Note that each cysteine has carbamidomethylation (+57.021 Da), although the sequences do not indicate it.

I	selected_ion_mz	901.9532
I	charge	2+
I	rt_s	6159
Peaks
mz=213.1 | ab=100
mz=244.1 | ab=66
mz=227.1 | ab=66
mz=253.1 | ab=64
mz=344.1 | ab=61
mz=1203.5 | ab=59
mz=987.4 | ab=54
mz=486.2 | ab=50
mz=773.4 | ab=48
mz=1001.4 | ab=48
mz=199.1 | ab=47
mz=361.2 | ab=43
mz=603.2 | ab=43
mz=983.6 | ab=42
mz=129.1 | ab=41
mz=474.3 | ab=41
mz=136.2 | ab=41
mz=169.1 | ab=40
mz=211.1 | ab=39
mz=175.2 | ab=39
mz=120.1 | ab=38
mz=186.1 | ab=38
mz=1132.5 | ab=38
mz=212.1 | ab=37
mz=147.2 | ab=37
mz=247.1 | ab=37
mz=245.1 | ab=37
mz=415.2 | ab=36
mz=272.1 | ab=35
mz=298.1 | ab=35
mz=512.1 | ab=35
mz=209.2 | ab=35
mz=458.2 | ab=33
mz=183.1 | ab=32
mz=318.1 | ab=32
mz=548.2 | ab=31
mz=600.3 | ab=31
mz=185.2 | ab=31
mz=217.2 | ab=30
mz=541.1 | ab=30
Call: ANPDMAAMVEGIELTLK 99%
Modified residues: none
Molecular formula: C77H131N19O26S2
Precursor error: -2.0 ppm
Neutral mass: 1801.892 Da
Assigned peaks:
mz,ion
147.2,y_1
361.2,y_3
474.3,y_4
603.2,y_5
773.4,y_7
1001.4,y_9
1132.5,y_10
1203.5,y_11
186.1,b_2
600.3,b_6
129.1,y_1-H2O
169.1,b_2-NH3
512.1,b_5-NH3

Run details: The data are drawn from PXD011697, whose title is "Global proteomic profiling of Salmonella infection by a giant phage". Taxonomy: Salmonella phage SPN3US. Conditions of this sample: material: cells; medium: M9CA medium with glucose. Proteins were digested with trypsin. Measured on Orbitrap Fusion Lumos. The fragment scans are low resolution (about ±0.5 m/z).